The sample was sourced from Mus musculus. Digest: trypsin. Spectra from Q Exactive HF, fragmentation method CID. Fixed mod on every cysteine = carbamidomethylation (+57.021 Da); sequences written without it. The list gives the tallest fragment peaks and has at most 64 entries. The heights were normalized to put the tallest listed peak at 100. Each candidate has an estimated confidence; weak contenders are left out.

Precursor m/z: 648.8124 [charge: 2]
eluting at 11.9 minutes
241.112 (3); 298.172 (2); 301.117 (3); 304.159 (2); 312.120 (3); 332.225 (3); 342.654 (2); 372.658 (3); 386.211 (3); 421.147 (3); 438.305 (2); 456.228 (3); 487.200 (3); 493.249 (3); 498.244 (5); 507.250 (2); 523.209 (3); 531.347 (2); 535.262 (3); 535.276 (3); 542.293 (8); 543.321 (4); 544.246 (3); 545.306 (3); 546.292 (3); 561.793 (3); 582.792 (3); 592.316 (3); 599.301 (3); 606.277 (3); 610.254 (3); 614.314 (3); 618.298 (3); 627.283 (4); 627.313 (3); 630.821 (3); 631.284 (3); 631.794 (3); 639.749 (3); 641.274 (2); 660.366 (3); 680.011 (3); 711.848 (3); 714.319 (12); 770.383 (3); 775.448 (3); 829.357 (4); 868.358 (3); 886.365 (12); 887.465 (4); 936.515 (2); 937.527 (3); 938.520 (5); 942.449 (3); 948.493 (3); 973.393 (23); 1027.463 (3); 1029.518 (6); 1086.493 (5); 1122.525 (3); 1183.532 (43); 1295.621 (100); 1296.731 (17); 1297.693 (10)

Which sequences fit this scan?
{"LPLSGDSEGHER": "99%"}

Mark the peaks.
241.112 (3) n/a; 298.172 (2) n/a; 301.117 (3) n/a; 304.159 (2) y2; 312.120 (3) n/a; 332.225 (3) n/a; 342.654 (2) n/a; 372.658 (3) n/a; 386.211 (3) n/a; 421.147 (3) n/a; 438.305 (2) n/a; 456.228 (3) n/a; 487.200 (3) y9^2+; 493.249 (3) n/a; 498.244 (5) y4; 507.250 (2) n/a; 523.209 (3) n/a; 531.347 (2) n/a; 535.262 (3) n/a; 535.276 (3) n/a; 542.293 (8) n/a; 543.321 (4) n/a; 544.246 (3) n/a; 545.306 (3) n/a; 546.292 (3) n/a; 561.793 (3) n/a; 582.792 (3) n/a; 592.316 (3) n/a; 599.301 (3) n/a; 606.277 (3) n/a; 610.254 (3) y5-NH3; 614.314 (3) n/a; 618.298 (3) n/a; 627.283 (4) y5; 627.313 (3) n/a; 630.821 (3) n/a; 631.284 (3) n/a; 631.794 (3) n/a; 639.749 (3) n/a; 641.274 (2) n/a; 660.366 (3) n/a; 680.011 (3) n/a; 711.848 (3) n/a; 714.319 (12) y6; 770.383 (3) n/a; 775.448 (3) n/a; 829.357 (4) y7; 868.358 (3) y8-H2O; 886.365 (12) y8; 887.465 (4) n/a; 936.515 (2) n/a; 937.527 (3) n/a; 938.520 (5) n/a; 942.449 (3) n/a; 948.493 (3) n/a; 973.393 (23) y9; 1027.463 (3) n/a; 1029.518 (6) n/a; 1086.493 (5) y10; 1122.525 (3) b11; 1183.532 (43) y11; 1295.621 (100) n/a; 1296.731 (17) n/a; 1297.693 (10) n/a

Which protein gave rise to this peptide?
Triple functional domain protein (Trio, Q0KL02), residues 2396 to 2407.